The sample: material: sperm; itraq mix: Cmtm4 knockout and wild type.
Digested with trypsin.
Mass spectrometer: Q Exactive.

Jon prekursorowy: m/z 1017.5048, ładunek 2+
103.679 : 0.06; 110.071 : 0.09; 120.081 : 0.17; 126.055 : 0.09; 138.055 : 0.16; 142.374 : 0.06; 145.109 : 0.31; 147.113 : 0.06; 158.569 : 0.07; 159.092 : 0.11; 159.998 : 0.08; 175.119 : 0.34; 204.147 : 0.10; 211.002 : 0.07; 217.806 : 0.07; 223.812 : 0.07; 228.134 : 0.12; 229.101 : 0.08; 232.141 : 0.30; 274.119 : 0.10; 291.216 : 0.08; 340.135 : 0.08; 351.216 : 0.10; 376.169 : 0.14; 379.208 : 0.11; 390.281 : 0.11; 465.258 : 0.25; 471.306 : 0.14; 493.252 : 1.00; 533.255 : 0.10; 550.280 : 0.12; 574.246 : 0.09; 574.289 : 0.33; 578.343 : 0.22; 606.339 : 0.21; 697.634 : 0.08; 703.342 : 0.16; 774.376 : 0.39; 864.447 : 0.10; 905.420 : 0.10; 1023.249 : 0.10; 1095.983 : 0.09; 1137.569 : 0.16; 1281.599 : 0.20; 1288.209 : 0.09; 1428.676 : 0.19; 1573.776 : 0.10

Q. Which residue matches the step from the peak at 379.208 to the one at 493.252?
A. Taking the difference yields 114.044, in agreement with asparagine (N), residue mass 114.043.

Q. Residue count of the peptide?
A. It contains 16 residues.

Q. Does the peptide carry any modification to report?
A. Yes. The peptide carries the following: an iTRAQ 4-plex tag on the N-terminus.

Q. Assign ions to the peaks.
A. y1 +R at 175.119 | y4 +PMF at 550.280 | y7 +SVQ at 864.447 | y9 +SW at 1137.569 | y11 +GS at 1281.599 | y12 +F at 1428.676 | b1 +(+144.10)-S at 232.141 | b2 +F at 379.208 | b3 +N at 493.252 | b4 +I at 606.339 | y4-NH3 at 533.255 | a1 at 204.147 | a2 at 351.216 | a3 at 465.258 | a4 at 578.343 | NI internal at 228.134 | PM internal at 229.101 | SW internal at 274.119 | PMF internal at 376.169 | immonium F at 120.081 | immonium W at 159.092 | tag ion at 145.109

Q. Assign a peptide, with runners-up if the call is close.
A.
1. (+144.10)-SFNIFGSSWSVQPMFR - 0.99

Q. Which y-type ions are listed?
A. y1, y4, y7, y9, y11 and y12.